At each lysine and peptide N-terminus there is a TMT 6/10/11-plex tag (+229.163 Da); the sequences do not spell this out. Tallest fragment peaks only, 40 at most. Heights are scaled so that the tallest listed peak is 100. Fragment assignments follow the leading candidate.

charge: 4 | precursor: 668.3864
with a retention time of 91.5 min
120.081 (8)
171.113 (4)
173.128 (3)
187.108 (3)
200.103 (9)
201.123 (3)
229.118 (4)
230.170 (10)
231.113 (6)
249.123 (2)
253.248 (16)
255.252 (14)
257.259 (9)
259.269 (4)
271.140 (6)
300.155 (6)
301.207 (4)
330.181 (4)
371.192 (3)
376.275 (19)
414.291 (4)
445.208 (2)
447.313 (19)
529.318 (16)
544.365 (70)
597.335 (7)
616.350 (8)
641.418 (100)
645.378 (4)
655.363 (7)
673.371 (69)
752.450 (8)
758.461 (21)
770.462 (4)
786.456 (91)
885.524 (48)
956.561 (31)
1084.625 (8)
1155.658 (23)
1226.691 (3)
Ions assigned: 376.275 is y_1+ | 447.313 is y_2+ | 544.365 is y_3+ | 641.418 is y_4+ | 770.462 is y_5+ | 301.207 is b_1+ | 414.291 is b_2+ | 529.318 is b_3+ | 616.350 is b_4+ | 673.371 is b_5+ | 786.456 is b_6+ | 885.524 is b_7+ | 956.561 is b_8+ | 1084.625 is b_9+ | 1155.658 is b_10+ | 1226.691 is b_11+ | 752.450 is y_5-H2O+ | 655.363 is b_5-H2O+ | 645.378 is a_5+ | 758.461 is a_6+ | 171.113 is int GI | 173.128 is int TV-CO | 200.103 is int AQ | 201.123 is int TV | 229.118 is int LD | 231.113 is int FT-H2O | 249.123 is int FT | 271.140 is int AQA | 300.155 is int ALD | 371.192 is int AALD | 120.081 is F immonium | 230.170 is whole tag
Leading candidate: ALDSGIVAQAALDVFTVEPPAK
Assignment confidence: confident
Modified residues: only the fixed ones | Precursor mass error: +4.5 ppm | Explained intensity: 91% | Cleavages seen: 16 of 21 | From protein: D-3-phosphoglycerate dehydrogenase (KIW84_065891, A0A9D4WGM7) | Position in protein: 292-313 | Residues the ladder does not order: L12-V17

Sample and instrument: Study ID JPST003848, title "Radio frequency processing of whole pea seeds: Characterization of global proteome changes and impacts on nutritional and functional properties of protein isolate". The sample was sourced from Lathyrus oleraceus subsp. oleraceus. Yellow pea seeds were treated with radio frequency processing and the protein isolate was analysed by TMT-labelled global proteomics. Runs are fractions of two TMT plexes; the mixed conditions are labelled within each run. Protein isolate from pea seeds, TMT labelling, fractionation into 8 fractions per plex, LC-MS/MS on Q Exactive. Cleavage enzyme: trypsin. Which instrument? Q Exactive.